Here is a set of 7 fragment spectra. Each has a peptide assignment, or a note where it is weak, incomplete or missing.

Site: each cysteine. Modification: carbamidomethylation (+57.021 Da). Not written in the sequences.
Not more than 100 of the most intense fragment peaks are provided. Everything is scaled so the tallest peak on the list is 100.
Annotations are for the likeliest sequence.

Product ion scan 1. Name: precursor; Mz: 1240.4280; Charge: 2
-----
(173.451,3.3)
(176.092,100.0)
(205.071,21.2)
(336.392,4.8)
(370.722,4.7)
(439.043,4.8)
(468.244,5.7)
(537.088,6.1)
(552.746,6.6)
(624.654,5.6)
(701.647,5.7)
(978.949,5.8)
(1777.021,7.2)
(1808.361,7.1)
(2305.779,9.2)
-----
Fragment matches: nothing assigned
Best candidate: unassigned

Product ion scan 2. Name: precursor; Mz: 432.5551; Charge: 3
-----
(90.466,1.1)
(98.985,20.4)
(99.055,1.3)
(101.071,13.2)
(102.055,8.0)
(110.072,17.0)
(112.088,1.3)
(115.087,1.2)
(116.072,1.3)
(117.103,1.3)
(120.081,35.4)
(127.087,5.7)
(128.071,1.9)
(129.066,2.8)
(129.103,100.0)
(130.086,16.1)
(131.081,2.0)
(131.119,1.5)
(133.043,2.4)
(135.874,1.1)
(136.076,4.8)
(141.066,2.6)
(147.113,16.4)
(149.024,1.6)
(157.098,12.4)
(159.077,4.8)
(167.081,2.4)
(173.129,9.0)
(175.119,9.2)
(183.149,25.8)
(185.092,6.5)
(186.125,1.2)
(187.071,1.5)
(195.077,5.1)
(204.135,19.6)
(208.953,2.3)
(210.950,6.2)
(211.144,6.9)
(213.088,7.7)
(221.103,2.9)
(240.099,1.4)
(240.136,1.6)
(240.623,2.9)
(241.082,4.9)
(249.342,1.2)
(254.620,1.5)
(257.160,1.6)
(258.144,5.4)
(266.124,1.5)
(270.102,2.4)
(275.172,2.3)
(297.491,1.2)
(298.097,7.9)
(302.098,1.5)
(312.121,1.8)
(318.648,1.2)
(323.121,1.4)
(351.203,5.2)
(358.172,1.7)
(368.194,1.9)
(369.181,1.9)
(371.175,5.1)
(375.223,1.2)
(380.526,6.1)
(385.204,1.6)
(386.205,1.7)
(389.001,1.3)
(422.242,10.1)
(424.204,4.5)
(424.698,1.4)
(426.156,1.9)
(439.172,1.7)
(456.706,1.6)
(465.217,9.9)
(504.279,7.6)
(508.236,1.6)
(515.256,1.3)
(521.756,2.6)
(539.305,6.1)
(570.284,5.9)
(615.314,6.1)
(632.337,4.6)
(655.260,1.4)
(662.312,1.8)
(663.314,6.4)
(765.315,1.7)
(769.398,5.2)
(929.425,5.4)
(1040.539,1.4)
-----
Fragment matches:
m/z 129.103: a2
m/z 183.149: internal PI-CO
m/z 110.072: imm(H)
m/z 147.113: y1
m/z 130.086: y1-NH3
m/z 101.071: imm(Q)
m/z 157.098: b2
m/z 465.217: y7^2+
m/z 298.097: internal CH
m/z 504.279: y4
m/z 211.144: internal PI
m/z 380.526: y9^3+
m/z 615.314: y5-NH3
m/z 570.284: y9^2+
m/z 258.144: y2-NH3
m/z 929.425: y7
m/z 769.398: y6
m/z 371.175: internal PIC
m/z 632.337: y5
m/z 521.756: y8^2+
m/z 270.102: internal CH-CO
m/z 133.043: imm(C(cam))
m/z 275.172: y2
m/z 426.156: internal CHQ
m/z 386.205: y3-NH3
m/z 358.172: internal QTQ
m/z 508.236: internal PICH
m/z 385.204: y6^2+
m/z 257.160: y2-H2O
m/z 456.706: y7-NH3^2+
m/z 266.124: internal HQ
Best candidate: GVPICHQTQQK (confident, 99%)

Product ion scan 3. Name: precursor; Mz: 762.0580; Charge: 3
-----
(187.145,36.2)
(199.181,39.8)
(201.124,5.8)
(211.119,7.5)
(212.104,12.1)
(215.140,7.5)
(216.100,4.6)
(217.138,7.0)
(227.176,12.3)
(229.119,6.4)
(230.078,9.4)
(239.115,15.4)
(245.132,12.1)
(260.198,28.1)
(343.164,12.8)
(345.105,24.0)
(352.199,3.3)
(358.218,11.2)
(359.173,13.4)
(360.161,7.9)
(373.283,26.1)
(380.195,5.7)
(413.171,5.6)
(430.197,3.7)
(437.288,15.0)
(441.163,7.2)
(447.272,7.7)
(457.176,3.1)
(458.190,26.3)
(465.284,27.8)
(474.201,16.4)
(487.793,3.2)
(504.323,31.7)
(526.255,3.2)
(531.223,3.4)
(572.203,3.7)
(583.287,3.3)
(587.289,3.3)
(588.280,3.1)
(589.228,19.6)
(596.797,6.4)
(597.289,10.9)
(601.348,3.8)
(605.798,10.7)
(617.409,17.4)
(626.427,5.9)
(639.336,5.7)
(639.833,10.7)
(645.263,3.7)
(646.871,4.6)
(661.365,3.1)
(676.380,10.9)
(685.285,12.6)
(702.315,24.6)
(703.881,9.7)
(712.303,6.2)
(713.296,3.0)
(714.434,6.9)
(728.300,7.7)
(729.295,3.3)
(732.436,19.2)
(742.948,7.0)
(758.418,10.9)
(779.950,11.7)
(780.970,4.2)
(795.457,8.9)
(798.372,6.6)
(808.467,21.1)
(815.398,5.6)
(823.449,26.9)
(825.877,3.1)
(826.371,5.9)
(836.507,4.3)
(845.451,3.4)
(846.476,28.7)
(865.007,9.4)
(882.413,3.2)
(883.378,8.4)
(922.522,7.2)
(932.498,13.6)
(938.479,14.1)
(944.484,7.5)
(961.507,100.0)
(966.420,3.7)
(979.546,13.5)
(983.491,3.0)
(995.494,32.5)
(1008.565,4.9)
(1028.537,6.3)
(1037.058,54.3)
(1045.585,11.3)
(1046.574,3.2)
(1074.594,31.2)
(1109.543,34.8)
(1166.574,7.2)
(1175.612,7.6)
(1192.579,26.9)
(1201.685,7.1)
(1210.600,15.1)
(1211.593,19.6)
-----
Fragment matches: nothing assigned
Best candidate: no confident match

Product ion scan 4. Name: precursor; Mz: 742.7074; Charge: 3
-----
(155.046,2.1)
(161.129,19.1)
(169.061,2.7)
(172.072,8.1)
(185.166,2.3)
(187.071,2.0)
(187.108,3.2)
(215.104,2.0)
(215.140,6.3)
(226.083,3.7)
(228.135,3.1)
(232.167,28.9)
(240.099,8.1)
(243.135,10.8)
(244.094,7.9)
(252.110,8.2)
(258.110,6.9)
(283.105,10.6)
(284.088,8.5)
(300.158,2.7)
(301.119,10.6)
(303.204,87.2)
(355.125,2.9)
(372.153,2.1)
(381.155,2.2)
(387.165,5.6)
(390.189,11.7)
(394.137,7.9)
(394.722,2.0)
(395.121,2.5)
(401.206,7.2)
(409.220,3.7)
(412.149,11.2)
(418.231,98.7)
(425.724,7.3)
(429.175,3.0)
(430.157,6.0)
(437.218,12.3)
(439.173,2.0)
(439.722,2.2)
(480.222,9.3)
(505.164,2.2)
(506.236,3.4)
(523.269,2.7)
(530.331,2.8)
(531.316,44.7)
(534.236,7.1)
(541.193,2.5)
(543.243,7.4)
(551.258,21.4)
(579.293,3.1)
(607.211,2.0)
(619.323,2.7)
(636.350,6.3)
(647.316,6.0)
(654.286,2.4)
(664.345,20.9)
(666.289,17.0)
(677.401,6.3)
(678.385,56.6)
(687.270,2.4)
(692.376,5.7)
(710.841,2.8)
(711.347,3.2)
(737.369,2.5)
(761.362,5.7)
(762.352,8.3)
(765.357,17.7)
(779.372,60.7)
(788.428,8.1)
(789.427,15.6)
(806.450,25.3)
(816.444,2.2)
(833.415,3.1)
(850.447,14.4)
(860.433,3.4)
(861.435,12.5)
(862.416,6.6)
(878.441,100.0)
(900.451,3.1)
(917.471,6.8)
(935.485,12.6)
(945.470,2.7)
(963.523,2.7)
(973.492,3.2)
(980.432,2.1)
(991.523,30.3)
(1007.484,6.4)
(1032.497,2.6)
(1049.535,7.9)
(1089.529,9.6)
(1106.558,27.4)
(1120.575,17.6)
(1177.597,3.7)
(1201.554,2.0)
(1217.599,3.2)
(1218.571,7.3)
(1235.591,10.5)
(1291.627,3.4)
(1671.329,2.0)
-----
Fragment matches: nothing assigned
Best candidate: unidentified

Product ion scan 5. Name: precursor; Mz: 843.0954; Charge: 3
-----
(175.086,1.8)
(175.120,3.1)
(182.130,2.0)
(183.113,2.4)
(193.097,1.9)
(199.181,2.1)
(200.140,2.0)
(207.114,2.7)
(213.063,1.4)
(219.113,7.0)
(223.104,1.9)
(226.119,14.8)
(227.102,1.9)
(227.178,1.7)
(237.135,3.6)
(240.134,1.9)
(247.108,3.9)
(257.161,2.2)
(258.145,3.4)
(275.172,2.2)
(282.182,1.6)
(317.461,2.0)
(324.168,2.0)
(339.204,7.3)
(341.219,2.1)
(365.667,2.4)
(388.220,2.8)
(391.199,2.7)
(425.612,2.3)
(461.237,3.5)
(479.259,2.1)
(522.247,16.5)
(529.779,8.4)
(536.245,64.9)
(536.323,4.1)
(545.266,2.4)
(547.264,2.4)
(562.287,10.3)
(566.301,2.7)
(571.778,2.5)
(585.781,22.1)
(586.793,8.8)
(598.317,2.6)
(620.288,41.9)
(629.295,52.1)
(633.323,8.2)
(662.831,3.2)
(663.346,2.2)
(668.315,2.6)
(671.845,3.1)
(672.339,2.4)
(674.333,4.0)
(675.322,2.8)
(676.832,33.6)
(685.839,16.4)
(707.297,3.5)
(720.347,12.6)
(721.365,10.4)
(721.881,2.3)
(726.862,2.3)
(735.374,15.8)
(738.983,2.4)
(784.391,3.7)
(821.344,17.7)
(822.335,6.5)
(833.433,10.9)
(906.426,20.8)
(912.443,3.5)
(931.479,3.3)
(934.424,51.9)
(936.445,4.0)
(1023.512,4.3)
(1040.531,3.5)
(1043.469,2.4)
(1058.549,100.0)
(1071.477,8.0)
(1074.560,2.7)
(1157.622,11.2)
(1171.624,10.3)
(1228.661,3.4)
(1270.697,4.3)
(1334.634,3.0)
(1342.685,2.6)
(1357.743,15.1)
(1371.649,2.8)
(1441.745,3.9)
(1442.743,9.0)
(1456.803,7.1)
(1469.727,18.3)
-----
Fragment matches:
m/z 1058.549: y10
m/z 536.245: b8^2+
m/z 629.295: b10^2+
m/z 934.424: b7
m/z 620.288: b10-H2O^2+
m/z 676.832: b11-H2O^2+
m/z 585.781: b9^2+
m/z 906.426: a7
m/z 1469.727: b12
m/z 821.344: b6
m/z 685.839: b11^2+
m/z 735.374: b12^2+
m/z 1357.743: y13
m/z 226.119: internal PQ
m/z 720.347: y7
m/z 1157.622: y11
m/z 833.433: y8
m/z 562.287: y5
m/z 529.779: y10^2+
m/z 633.323: y6
m/z 1071.477: b8
m/z 339.204: internal PQL
m/z 1456.803: y14
m/z 822.335: b6 isotope
m/z 1270.697: y12
m/z 1441.745: a12
m/z 237.135: internal HV
m/z 707.297: b5
m/z 1040.531: y10-H2O
m/z 461.237: y4
m/z 258.145: y2-NH3
m/z 598.317: internal PQLSAT
m/z 545.266: y5-NH3
m/z 547.264: b4
m/z 726.862: b12-NH3^2+
m/z 275.172: y2
m/z 257.161: y2-H2O
m/z 324.168: internal HVS
Best candidate: RENFCNIHVSLVPQLSATGEQK (confident, 99%)

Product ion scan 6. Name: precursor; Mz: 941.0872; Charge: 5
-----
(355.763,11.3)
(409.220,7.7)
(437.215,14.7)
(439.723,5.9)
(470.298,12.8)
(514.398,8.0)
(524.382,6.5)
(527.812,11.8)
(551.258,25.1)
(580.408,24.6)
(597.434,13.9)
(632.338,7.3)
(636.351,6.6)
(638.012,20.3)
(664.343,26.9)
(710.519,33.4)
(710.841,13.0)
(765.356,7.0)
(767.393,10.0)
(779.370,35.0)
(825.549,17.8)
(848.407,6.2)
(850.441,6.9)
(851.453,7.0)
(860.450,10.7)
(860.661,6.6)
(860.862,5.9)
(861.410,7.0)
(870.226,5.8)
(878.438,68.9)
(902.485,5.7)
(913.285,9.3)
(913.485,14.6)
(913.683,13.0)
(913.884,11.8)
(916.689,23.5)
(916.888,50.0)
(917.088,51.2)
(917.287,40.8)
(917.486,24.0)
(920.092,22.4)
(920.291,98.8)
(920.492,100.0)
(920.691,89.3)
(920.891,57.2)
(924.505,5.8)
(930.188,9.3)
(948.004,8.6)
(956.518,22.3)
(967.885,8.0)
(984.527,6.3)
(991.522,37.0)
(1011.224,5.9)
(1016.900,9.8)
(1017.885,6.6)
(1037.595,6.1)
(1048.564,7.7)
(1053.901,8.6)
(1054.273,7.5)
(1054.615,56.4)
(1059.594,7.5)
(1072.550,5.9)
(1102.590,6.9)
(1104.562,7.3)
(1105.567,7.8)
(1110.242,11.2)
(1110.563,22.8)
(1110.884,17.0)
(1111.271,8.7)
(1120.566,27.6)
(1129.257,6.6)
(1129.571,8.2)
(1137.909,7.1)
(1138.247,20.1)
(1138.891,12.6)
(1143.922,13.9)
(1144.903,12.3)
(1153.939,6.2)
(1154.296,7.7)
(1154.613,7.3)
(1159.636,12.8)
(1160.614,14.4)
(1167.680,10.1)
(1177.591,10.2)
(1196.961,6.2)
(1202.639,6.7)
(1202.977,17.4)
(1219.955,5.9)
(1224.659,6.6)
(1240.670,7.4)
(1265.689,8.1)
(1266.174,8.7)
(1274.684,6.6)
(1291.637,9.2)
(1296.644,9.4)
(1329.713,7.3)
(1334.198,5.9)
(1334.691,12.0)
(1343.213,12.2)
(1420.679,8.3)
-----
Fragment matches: nothing assigned
Best candidate: no peptide assigned

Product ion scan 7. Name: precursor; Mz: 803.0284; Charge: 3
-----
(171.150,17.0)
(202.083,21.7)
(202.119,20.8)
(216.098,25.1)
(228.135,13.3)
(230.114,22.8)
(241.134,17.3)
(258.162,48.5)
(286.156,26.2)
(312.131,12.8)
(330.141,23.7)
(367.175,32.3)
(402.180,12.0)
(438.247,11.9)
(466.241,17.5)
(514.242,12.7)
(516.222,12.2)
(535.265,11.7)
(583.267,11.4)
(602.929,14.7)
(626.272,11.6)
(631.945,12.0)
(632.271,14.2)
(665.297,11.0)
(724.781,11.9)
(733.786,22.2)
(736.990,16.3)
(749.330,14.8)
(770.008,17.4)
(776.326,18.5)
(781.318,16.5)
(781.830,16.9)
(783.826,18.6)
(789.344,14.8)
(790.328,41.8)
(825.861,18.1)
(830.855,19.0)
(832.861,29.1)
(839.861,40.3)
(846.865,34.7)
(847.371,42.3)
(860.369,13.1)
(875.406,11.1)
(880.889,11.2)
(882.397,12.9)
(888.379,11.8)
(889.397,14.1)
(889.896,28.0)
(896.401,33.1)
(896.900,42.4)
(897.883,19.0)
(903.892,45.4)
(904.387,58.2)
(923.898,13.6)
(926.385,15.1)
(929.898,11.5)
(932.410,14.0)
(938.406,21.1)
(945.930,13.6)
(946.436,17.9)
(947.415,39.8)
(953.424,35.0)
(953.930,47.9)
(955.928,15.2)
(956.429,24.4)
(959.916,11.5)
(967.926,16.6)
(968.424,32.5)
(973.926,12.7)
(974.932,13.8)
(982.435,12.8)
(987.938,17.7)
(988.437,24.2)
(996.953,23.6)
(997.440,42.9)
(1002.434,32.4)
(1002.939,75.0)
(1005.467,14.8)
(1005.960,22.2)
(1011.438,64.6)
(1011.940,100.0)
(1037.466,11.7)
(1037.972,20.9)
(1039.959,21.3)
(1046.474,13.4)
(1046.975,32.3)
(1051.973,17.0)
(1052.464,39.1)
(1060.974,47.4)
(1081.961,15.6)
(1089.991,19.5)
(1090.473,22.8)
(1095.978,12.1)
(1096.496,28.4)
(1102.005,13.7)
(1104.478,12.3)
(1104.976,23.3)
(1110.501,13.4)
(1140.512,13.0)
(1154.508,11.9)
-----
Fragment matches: nothing assigned
Best candidate: unassigned

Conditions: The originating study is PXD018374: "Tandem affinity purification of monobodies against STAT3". Origin (species): Homo sapiens. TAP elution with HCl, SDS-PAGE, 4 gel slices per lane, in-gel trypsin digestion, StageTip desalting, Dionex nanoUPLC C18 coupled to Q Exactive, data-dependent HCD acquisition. Analysis was carried out on Q Exactive.